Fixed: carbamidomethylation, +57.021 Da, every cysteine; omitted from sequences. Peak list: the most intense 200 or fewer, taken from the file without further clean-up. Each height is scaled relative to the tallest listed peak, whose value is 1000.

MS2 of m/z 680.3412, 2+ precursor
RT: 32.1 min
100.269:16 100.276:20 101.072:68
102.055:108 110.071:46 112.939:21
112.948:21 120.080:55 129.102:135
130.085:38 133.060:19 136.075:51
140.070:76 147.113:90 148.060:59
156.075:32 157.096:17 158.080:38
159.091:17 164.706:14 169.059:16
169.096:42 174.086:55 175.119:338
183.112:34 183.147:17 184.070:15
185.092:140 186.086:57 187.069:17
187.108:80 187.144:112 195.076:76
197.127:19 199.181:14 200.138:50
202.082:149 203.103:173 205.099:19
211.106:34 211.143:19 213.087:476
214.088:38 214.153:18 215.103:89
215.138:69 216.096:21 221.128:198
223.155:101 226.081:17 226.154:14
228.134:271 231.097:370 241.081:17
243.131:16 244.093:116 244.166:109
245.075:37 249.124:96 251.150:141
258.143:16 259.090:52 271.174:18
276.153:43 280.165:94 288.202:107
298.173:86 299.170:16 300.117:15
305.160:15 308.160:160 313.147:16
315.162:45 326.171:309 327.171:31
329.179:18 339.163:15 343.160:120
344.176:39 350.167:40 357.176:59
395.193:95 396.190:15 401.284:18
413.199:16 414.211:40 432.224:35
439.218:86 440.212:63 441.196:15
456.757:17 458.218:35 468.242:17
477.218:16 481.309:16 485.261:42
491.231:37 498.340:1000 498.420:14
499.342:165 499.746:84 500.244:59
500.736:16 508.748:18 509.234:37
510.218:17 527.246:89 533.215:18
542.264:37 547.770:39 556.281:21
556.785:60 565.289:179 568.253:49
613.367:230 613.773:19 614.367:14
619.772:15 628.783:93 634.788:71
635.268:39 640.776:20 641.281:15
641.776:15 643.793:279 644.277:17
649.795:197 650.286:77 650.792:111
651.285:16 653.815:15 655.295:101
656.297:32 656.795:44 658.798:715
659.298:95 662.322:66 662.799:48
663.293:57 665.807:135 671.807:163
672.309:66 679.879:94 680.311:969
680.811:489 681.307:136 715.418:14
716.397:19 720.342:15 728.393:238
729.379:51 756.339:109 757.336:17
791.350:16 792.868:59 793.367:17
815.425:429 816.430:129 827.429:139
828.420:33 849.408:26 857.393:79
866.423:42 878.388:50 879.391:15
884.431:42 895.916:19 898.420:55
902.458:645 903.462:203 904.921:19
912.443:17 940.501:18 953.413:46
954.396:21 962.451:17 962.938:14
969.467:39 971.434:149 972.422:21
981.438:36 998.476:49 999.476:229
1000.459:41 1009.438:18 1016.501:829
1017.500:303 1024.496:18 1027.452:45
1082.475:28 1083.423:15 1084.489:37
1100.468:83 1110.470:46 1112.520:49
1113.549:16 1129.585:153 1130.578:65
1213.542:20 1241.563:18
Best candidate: ETINSSDDPILR
Posterior probability: 0.99
Calculated mass: 1358.6678 Da; Error: +0.1 ppm; Matched intensity: 44%; Cleavages seen: 10 of 11; Protein: Vinculin (PSYICH_LOCUS3225, A0A9P0G8R2); Position in protein: 59-70; Protein's organism: Psylliodes chrysocephalus; Precursor neutral mass: 1358.668 Da; Order not shown by the fragments: E1-T2
Ion assignments:
mz,ion
175.119,y1
288.202,y2
401.284,y3
498.340,y4
613.367,y5
728.393,y6
815.425,y7
902.458,y8
1016.501,y9
508.748,y9^2+
1129.585,y10
231.097,b2
271.174,y2-17
481.309,y4-17
999.476,y9-17
499.746,y9-18^2+
556.785,y10-17^2+
213.087,b2-18
326.171,b3-18
440.212,b4-18
441.196,b4-17
527.246,b5-18
102.055,a1
203.103,a2
174.086,int NS-28
183.147,int PI-28
184.070,int NS-18
187.144,int TI-28
197.127,int TI-18
200.138,int IN-28
202.082,int NS
211.143,int PI
215.138,int TI
228.134,int IN
329.179,int TIN
214.088,b2-18 isotope
327.171,b3-18 isotope
499.342,y4 isotope
500.244,y9-18^2+ isotope
614.367,y5 isotope
816.430,y7 isotope
903.462,y8 isotope
1017.500,y9 isotope

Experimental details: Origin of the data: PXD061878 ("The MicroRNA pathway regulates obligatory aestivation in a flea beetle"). Sample source (organism): Psylliodes chrysocephalus. Recorded for this sample: material: whole body, adult females (pool of 4). Enzyme: trypsin. Spectra were acquired by HCD fragmentation; the instrument was Q Exactive.